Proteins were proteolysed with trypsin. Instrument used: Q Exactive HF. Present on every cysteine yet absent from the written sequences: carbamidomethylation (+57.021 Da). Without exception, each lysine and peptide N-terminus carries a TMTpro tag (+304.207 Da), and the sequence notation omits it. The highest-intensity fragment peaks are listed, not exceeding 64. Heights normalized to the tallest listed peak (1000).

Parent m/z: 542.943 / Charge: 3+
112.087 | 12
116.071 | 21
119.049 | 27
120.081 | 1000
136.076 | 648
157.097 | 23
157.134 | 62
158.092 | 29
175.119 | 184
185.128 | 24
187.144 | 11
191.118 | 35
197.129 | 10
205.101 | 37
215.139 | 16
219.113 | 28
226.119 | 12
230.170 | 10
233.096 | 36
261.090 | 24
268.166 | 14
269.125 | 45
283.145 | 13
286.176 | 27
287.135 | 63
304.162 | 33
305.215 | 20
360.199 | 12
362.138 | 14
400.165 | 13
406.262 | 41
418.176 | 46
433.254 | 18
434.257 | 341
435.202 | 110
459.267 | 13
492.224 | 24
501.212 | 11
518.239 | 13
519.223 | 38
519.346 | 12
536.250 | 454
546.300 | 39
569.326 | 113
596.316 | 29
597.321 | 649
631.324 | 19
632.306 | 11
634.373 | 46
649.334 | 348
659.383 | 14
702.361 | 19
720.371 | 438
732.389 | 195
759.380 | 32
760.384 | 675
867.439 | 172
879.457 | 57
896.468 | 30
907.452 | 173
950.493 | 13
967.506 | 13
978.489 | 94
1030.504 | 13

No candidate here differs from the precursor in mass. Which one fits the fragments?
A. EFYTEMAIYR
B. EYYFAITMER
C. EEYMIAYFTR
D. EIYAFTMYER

The peptide is EYYFAITMER (B).

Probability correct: 0.99
Explained peaks: 112.087 [Imm-R-NH3]; 120.081 [Imm-F]; 136.076 [Imm-Y]; 157.134 [AI-CO internal]; 158.092 [y1-NH3]; 175.119 [y1]; 185.128 [AI internal]; 187.144 [IT-CO internal]; 191.118 [FA-CO internal]; 197.129 [IT-H2O internal]; 205.101 [TM-CO internal]; 215.139 [IT internal]; 219.113 [FA internal]; 233.096 [TM internal]; 261.090 [ME internal]; 268.166 [AIT-H2O internal]; 286.176 [AIT internal]; 287.135 [y2-NH3]; 304.162 [y2]; 305.215 [cleaved tag]; 362.138 [TME internal]; 406.262 [a1]; 418.176 [y3-NH3]; 434.257 [b1]; 435.202 [y3]; 518.239 [y4-H2O]; 519.223 [y4-NH3]; 536.250 [y4]; 569.326 [a2]; 597.321 [b2]; 631.324 [y5-H2O]; 632.306 [y5-NH3]; 649.334 [y5]; 702.361 [y6-H2O]; 720.371 [y6]; 732.389 [a3]; 760.384 [b3]; 867.439 [y7]; 879.457 [a4]; 907.452 [b4]; 950.493 [a5]; 978.489 [b5]; 1030.504 [y8]